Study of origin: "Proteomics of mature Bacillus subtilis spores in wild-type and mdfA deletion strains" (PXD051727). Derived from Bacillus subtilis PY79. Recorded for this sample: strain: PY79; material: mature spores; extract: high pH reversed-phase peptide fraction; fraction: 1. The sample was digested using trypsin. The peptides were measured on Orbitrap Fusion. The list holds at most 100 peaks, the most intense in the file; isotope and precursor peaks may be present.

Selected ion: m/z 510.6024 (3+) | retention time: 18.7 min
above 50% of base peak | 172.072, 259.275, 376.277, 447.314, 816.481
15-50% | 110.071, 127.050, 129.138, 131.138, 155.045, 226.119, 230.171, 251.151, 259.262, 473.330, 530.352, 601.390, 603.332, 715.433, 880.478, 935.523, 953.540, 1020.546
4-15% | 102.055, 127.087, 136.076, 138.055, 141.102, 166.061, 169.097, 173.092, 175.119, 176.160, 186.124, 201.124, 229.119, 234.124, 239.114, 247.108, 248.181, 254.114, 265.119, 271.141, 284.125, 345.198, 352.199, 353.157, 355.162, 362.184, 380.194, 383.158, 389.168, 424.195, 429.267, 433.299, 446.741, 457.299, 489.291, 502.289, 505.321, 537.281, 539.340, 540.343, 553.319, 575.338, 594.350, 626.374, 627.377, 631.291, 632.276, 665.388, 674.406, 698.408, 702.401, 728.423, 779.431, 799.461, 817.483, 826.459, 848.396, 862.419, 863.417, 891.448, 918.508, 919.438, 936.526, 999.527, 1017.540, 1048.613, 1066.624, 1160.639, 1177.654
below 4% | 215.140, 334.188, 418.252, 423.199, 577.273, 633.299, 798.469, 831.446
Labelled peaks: 376.277 -> y(1) +K(tmt); 447.314 -> y(2) +A; 594.350 -> y(3) +M(ox); 665.388 -> y(4) +A; 779.431 -> y(5) +N; 880.478 -> y(6) +T; 1017.540 -> y(7) +H; 172.072 -> b(2) +GN; 271.141 -> b(3) +V; 530.352 -> y(3)-CH4SO; 601.390 -> y(4)-CH4SO; 715.433 -> y(5)-CH4SO; 816.481 -> y(6)-CH4SO; 953.540 -> y(7)-CH4SO; 999.527 -> y(7)-H2O; 1066.624 -> y(8)-CH4SO; 155.045 -> b(2)-NH3; 254.114 -> b(3)-NH3; 383.158 -> b(4)-NH3; 633.299 -> b(6)-NH3; 848.396 -> b(8)-NH3; 919.438 -> b(9)-NH3; 334.188 -> int. IHT-H2O; 352.199 -> int. IHT; 353.157 -> int. HTN; 362.184 -> int. EIH-H2O; 380.194 -> int. EIH; 424.195 -> int. HTNA; 102.055 -> imm E; 110.071 -> imm H; 230.171 -> cleaved tag; 129.138 -> reporter ion; 131.138 -> reporter ion; 817.483 -> y(6)-CH4SO isotope
ID: GNVEIHTNAM(ox)AK(tmt) - 99%
Modifications: oxidation on M10 and a TMT 6/10/11-plex tag on K12
Chemical formula: C61[13C]4H109N18[15N]O21S
Error: -1.1 ppm
Matched intensity: 54%
Bond coverage: 9 of 11
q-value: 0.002
Neutral mass: 1528.785 Da
Order taken from the database: G1-N2, E4-I5